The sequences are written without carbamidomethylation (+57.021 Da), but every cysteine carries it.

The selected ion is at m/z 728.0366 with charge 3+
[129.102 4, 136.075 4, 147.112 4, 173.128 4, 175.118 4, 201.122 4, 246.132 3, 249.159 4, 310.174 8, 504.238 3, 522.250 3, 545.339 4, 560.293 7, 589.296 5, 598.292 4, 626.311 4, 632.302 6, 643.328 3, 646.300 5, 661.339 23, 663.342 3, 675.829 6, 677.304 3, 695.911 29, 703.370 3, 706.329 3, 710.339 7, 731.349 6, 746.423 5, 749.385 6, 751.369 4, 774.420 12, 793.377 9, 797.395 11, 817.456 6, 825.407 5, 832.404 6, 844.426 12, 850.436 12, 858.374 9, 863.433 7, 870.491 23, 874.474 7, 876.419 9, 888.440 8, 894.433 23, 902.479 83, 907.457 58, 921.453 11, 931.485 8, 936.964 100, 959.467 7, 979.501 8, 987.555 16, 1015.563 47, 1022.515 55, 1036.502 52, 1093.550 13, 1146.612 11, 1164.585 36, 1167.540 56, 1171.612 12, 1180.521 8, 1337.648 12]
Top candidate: RQFQTIAGLMEGTARPDYK - 0.99
PTMs: none; Monoisotopic mass: 2181.1001 Da; Explained intensity: 56%; Cleavages seen: 13 of 18; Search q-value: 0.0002; Protein match: H(+)-exporting diphosphatase (PPAR00522_LOCUS9440, A0A6U0VPJ2); Position in protein: 617-635; Order taken from the database: R1-Q4, A14-R15, P16-D17
Ion assignments: 936.964 is b17++ | 902.479 is b8+ | 907.457 is y8+ | 1167.540 is y10+ | 1036.502 is y9+ | 1015.563 is b9+ | 661.339 is b5+ | 850.436 is y7+ | 1337.648 is y12+ | 774.420 is b6+ | 1146.612 is b10+ | 310.174 is y2+ | 560.293 is b4+ | 749.385 is y6+ | 632.302 is y11-NH3++ | 746.423 is a6+ | 129.102 is y1-H2O+ | 136.075 is Imm-Y | 147.112 is y1+ | 643.328 is b5-H2O+ | 522.250 is y4+ | 504.238 is y4-H2O+

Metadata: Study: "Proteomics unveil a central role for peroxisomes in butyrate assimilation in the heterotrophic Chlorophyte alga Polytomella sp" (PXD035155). The specimen is from Polytomella sp. SAG 198.80. Conditions of this sample: strain: SAG 198.80; material: cells; medium: HAP medium with acetate (1 gC/L); time: exponential growth phase. Proteins were digested with trypsin. MS used: Q Exactive HF.